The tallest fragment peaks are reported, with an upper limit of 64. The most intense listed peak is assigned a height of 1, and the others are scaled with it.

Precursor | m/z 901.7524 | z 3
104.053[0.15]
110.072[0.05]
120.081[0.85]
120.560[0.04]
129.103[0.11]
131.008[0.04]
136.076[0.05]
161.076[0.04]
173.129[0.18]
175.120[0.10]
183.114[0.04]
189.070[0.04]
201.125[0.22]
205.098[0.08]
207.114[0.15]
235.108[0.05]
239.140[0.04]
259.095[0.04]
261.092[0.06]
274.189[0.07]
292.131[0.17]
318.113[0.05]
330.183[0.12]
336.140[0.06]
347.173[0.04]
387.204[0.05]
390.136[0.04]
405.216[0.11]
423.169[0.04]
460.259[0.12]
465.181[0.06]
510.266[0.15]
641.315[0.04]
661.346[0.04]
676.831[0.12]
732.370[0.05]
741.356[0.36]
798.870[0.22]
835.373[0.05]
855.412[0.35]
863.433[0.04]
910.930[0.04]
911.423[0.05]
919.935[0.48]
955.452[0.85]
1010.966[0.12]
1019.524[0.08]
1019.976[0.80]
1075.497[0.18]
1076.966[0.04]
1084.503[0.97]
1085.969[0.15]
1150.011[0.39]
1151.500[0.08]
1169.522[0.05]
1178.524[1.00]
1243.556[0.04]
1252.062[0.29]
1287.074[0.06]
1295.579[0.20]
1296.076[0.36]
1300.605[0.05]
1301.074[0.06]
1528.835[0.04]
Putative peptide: LSFGMEEAELDEAFDRMAAWTQR (0.99)
Mods: none | Molecular formula: C117H175N31O39S2 | Calculated monoisotopic mass: 2702.2105 Da | Error: +9.2 ppm | Bond coverage: 17 of 22 | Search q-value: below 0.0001 | Source protein: Aminotransferase (DVU_0392, Q72F23) | Location: 368-390 | Protein's organism: Nitratidesulfovibrio vulgaris | Order not shown by the fragments: F14-D15, M17-A18, A19-Q22
Fragment ions: 175.120 (y1+), 661.346 (y5+), 863.433 (y7+), 1019.524 (y8+), 510.266 (y8++), 641.315 (y10++), 676.831 (y11++), 741.356 (y12++), 798.870 (y13++), 855.412 (y14++), 919.935 (y15++), 955.452 (y16++), 1019.976 (y17++), 1084.503 (y18++), 1150.011 (y19++), 1178.524 (y20++), 1252.062 (y21++), 1295.579 (y22++), 201.125 (b2+), 405.216 (b4+), 910.930 (y15-H2O++), 911.423 (y15-NH3++), 1010.966 (y17-H2O++), 1075.497 (y18-H2O++), 1169.522 (y20-H2O++), 1243.556 (y21-NH3++), 1287.074 (y22-NH3++), 183.114 (b2-H2O+), 330.183 (b3-H2O+), 387.204 (b4-H2O+), 173.129 (a2+), 161.076 (int. GM-CO), 189.070 (int. GM), 205.098 (int. FG), 207.114 (int. SF-CO), 235.108 (int. SF), 259.095 (int. EE), 261.092 (int. ME), 292.131 (int. SFG), 318.113 (int. GME), 336.140 (int. FGM), 390.136 (int. MEE), 423.169 (int. SFGM), 465.181 (int. FGME), 104.053 (imm(M)), 120.081 (imm(F)), 1296.076 (y22++ M+1)

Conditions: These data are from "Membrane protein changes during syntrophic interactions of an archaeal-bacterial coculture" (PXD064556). Organisms in this study: Nitratidesulfovibrio vulgaris str. Hildenborough and Methanococcus maripaludis S2. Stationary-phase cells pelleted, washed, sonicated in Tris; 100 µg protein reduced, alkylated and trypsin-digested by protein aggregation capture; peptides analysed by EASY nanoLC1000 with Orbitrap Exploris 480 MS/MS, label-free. Experimental condition: material: whole cells; medium: CCMA medium, anaerobic, 37 °C; time: stationary phase. The sample was digested using trypsin. Instrument used: Orbitrap Exploris 480. Fragmentation used: HCD.